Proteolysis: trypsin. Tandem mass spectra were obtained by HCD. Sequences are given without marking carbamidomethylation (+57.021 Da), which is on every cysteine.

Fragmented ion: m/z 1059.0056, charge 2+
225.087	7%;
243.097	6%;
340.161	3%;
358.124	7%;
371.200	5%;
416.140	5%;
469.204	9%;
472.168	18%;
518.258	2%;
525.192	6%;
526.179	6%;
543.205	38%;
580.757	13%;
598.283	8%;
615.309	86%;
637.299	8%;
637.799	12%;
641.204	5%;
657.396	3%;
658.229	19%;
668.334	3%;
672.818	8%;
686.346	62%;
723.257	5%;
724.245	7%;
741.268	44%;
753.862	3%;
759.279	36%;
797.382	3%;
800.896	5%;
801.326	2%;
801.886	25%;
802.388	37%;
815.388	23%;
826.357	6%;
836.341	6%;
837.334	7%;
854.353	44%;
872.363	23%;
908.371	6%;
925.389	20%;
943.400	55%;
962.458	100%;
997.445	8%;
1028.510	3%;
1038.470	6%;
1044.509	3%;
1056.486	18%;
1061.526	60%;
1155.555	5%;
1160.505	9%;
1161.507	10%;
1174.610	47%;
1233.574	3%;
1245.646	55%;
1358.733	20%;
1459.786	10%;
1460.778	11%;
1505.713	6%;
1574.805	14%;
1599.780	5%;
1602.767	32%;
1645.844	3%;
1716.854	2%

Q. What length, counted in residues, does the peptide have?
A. It has 19 residues.

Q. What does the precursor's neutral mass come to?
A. It comes to 2115.997 Da, via (m/z − 1.00728) × 2.

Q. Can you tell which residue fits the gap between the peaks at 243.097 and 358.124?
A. The residue matching the gap of 115.027 is aspartate (D), residue mass 115.027.

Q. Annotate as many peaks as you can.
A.
518.26 y4
615.31 y5
686.35 y6
815.39 y7
962.46 y8
1061.53 y9
1174.61 y10
1245.65 y11
1358.73 y12
1459.79 y13
1574.81 y14
1645.84 y15
243.10 b2
358.12 b3
472.17 b4
543.21 b5
658.23 b6
759.28 b7
872.36 b8
943.40 b9
1056.49 b10
1155.56 b11
598.28 y5-NH3
668.33 y6-H2O
797.38 y7-H2O
1044.51 y9-NH3
225.09 b2-H2O
525.19 b5-H2O
526.18 b5-NH3
641.20 b6-NH3
741.27 b7-H2O
854.35 b8-H2O
925.39 b9-H2O
1038.47 b10-H2O
340.16 internal PNQ
416.14 internal DNAD
469.20 internal PNQE
1460.78 y13 M+1

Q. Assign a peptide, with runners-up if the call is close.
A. (+42.01)-AEDNADTLALVFEAPNQEK [99%]

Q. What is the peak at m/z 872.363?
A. It is b8 at m/z 872.363: the first 8 residues (AEDNADTL), charge 1+.